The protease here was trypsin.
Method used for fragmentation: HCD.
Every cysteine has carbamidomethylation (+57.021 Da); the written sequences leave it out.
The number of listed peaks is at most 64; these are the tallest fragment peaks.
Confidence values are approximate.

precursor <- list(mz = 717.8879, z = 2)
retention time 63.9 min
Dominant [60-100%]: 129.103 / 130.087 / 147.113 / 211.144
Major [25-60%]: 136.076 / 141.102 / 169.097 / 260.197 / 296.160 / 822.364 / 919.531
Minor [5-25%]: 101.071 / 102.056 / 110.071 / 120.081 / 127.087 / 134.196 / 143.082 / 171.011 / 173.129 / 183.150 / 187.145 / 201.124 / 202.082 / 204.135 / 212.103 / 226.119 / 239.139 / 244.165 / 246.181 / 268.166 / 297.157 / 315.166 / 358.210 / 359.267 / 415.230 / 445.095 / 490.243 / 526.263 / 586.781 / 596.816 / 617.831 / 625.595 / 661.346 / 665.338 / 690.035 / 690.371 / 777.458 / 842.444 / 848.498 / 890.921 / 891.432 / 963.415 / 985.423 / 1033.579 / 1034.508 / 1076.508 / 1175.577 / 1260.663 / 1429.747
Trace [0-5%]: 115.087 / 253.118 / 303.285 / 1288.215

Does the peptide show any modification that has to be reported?
No modifications to list.

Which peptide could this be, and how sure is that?
LSNSNAAFRDVLK, probability 99%

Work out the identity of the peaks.
imm F at 120.081, y1-18 at 129.103, y1-17 at 130.087, y1 at 147.113, a2 at 173.129, b2 at 201.124, y2 at 260.197, b3-18 at 297.157, b3 at 315.166, y3 at 359.267, internal AFRD at 490.243, y11^2 at 617.831, y12^2 at 661.346, y6 at 777.458, y7 at 848.498, y8 at 919.531, y9 at 1033.579, b10 at 1076.508, b11 at 1175.577